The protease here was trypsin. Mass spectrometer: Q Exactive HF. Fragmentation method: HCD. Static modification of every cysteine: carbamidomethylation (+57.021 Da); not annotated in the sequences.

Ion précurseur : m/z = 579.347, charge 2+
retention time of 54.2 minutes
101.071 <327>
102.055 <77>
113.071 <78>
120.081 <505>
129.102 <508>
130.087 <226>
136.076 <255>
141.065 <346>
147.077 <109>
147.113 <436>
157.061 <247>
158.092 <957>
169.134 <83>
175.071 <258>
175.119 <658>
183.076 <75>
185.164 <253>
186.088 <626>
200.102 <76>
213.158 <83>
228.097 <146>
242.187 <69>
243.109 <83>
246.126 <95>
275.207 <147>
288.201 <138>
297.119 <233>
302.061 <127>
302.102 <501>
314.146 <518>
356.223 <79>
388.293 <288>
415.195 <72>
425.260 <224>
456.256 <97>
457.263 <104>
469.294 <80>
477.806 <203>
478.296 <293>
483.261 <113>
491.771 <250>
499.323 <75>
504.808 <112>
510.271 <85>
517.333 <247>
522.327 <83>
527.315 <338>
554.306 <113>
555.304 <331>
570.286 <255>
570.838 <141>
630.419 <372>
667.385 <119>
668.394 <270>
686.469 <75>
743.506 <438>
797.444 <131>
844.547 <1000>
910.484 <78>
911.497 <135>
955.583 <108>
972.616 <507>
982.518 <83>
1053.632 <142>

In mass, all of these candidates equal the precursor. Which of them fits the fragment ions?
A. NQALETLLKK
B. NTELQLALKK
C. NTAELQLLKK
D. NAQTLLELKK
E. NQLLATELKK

D fits best.

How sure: 99%
Marked peaks:
844.547 y7
158.092 a2
186.088 b2
314.146 b3
129.102 y1-H2O
972.616 y8
743.506 y6
147.113 y1
630.419 y5
101.071 imm. Q
478.296 y8-NH3^2
388.293 y3
517.333 y4
297.119 b3-NH3
130.087 y1-NH3
477.806 y8-H2O^2
275.207 y2
570.838 precursor-NH3^2
955.583 y8-NH3
457.263 int TLLE
510.271 b5-H2O
522.327 y9^2
102.055 imm. E
200.102 int AQ
499.323 y4-H2O
415.195 b4
242.187 int LK